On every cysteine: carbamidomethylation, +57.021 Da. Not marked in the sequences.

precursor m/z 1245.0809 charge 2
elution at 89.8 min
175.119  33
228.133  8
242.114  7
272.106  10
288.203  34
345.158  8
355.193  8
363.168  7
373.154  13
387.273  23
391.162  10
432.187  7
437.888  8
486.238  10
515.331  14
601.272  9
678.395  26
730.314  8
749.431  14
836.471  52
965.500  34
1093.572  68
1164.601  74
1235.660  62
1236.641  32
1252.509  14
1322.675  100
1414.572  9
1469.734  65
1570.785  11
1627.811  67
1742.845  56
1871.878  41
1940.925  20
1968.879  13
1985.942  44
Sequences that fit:
1) MSATLNEDGTFSAAQESAYQVLR, firm, 99%
Modifications: none | Elemental formula: C105H165N29O39S | Theoretical neutral mass: 2488.1540 Da | Precursor mass error: -2.7 ppm | Explained intensity: 89% | Bond coverage: 19 of 22 | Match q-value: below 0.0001 | From protein: RNA polymerase sigma factor RpoD (rpoD, A1B9E4) | Neutral mass: 2488.147 Da | Order not shown by the fragments: M1-T4
Fragment annotation: 1322.675 [y12], 1164.601 [y10], 1093.572 [y9], 1627.811 [y15], 1469.734 [y13], 1235.660 [y11], 1742.845 [y16], 836.471 [y7], 1985.942 [y18], 1871.878 [y17], 288.203 [y2], 965.500 [y8], 175.119 [y1], 678.395 [y5], 387.273 [y3], 515.331 [y4], 749.431 [y6], 373.154 [b4-H2O], 1968.879 [y18-NH3], 1570.785 [y14], 486.238 [b5-H2O], 272.106 [b3-H2O], 391.162 [b4], 601.272 [b6-NH3], 228.133 [internal-LN], 730.314 [b7-NH3], 363.168 [a4]

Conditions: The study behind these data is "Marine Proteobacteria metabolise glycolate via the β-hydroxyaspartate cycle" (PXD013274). Organism(s): Paracoccus denitrificans PD1222. Sample conditions: strain: PD1222; material: cells; time: mid-exponential phase; extract: SDS lysate, tryptic peptides (SP3). The proteins had been digested by trypsin. The instrument was Q Exactive.